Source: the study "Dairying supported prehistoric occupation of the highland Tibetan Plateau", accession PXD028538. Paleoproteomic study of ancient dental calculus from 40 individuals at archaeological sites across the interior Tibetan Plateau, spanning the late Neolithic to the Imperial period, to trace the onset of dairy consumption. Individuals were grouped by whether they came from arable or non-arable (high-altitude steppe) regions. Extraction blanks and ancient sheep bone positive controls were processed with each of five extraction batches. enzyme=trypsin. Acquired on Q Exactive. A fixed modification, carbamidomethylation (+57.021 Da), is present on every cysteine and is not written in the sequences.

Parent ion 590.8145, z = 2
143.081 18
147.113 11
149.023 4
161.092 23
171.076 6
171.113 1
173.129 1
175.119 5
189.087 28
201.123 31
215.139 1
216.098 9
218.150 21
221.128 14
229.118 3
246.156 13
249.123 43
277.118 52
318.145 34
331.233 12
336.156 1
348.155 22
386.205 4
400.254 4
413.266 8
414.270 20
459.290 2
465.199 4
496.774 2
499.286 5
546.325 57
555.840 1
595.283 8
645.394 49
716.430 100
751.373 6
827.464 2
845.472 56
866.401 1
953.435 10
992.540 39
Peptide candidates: {"STFQ[+0.9840]AVSQIAK": "99%"}
Modifications: deamidation on Q4
Calculated mass: 1179.6136 Da
Precursor mass error: +0.8 ppm
Bond coverage: 9 of 10
Precursor neutral mass: 1179.614 Da
Fragment annotation: 147.113 is y1 +K; 218.150 is y2 +A; 331.233 is y3 +I; 459.290 is y4 +Q; 546.325 is y5 +S; 645.394 is y6 +V; 716.430 is y7 +A; 845.472 is y8 +Q[+0.9840]; 992.540 is y9 +F; 496.774 is y9++; 189.087 is b2 +ST; 336.156 is b3 +F; 465.199 is b4 +Q[+0.9840]; 201.123 is y2-NH3; 827.464 is y8-H2O; 171.076 is b2-H2O; 318.145 is b3-H2O; 161.092 is a2; 171.113 is int AV; 216.098 is int SQ; 221.128 is int TF-CO; 249.123 is int TF; 277.118 is int FQ[+0.9840]; 348.155 is int FQ[+0.9840]A; 386.205 is int AVSQ